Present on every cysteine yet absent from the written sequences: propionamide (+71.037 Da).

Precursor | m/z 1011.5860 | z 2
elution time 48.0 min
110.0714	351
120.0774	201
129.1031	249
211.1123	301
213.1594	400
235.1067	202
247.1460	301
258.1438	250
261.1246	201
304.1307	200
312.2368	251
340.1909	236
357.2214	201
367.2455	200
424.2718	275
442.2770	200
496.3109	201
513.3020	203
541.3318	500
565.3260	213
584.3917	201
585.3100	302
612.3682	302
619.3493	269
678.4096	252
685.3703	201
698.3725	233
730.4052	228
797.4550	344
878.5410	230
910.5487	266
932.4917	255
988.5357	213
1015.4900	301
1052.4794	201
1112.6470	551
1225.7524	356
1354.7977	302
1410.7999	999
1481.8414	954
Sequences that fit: {"VLVTGAAGQIAYSLLFSIAK": 0.90}
Mass error: +0.7 ppm | Intensity explained: 47% | Bond coverage: 8 of 19
Fragment ions:
y5+ 565.3260
y6+ 678.4096
y8+ 878.5410
y10+ 1112.6470
y13+ 1410.7999
y14+ 1481.8414
b2+ 213.1594
b6+ 541.3318
b7+ 612.3682
b9+ 797.4550
b10+ 910.5487
y1-H2O+ 129.1031
int. AY 235.1067
int. VTG 258.1438

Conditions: The specimen is from Dicentrarchus labrax. Sample details: run type: pooled QC. Proteolytic enzyme: trypsin. Spectrometer: TripleTOF 5600.